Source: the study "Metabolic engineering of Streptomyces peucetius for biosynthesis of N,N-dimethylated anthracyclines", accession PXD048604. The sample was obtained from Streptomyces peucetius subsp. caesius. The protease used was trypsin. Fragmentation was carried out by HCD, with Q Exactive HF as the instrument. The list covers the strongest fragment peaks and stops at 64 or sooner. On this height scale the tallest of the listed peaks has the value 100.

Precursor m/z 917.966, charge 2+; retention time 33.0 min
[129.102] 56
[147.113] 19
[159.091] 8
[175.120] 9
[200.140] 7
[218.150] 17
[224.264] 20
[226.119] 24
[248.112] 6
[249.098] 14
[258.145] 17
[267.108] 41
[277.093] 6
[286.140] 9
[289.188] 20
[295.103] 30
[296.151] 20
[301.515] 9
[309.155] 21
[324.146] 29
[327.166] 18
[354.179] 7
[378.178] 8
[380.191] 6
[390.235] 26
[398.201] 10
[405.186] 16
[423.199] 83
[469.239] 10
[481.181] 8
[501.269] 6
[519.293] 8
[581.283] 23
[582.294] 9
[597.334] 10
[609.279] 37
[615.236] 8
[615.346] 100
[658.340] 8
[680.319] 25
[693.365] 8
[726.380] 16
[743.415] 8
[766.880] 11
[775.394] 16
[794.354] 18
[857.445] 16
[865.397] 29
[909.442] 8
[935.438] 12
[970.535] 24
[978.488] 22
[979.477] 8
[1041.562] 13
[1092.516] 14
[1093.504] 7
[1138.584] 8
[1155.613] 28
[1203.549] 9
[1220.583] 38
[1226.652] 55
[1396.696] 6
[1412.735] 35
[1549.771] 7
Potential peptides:
1) [Carbamidomethyl]-VEHWANALNQPQTAAK (confidence 70%)
2) VE[Carbamidomethyl]HWANALNQPQTAAK (confidence 5%)
Precursor neutral mass: 1833.917 Da
Fragment ions (top candidate):
[129.102] 56 "a1"
[147.113] 19 "y1"
[159.091] 8 "W immonium"
[175.120] 9 "?"
[200.140] 7 "y2-H2O"
[218.150] 17 "y2"
[224.264] 20 "?"
[226.119] 24 "internal QP"
[248.112] 6 "?"
[249.098] 14 "internal EH-H2O"
[258.145] 17 "a2"
[267.108] 41 "internal EH"
[277.093] 6 "?"
[286.140] 9 "b2"
[289.188] 20 "y3"
[295.103] 30 "?"
[296.151] 20 "internal HW-CO"
[301.515] 9 "?"
[309.155] 21 "internal PQT-H2O"
[324.146] 29 "internal HW"
[327.166] 18 "internal PQT"
[354.179] 7 "internal QPQ"
[378.178] 8 "?"
[380.191] 6 "?"
[390.235] 26 "y4"
[398.201] 10 "internal PQTA"
[405.186] 16 "b3-H2O"
[423.199] 83 "b3"
[469.239] 10 "internal PQTAA"
[481.181] 8 "?"
[501.269] 6 "y5-NH3"
[519.293] 8 "?"
[581.283] 23 "a4"
[582.294] 9 "?"
[597.334] 10 "y6-H2O"
[609.279] 37 "b4"
[615.236] 8 "?"
[615.346] 100 "y6"
[658.340] 8 "?"
[680.319] 25 "b5"
[693.365] 8 "?"
[726.380] 16 "y7-NH3"
[743.415] 8 "y7"
[766.880] 11 "y14-NH3(2+)"
[775.394] 16 "y14(2+)"
[794.354] 18 "b6"
[857.445] 16 "y8"
[865.397] 29 "b7"
[909.442] 8 "p-NH3(2+)"
[935.438] 12 "?"
[970.535] 24 "y9"
[978.488] 22 "b8"
[979.477] 8 "?"
[1041.562] 13 "y10"
[1092.516] 14 "b9"
[1093.504] 7 "?"
[1138.584] 8 "y11-NH3"
[1155.613] 28 "y11"
[1203.549] 9 "b10-NH3"
[1220.583] 38 "b10"
[1226.652] 55 "y12"
[1396.696] 6 "?"
[1412.735] 35 "y13"
[1549.771] 7 "y14"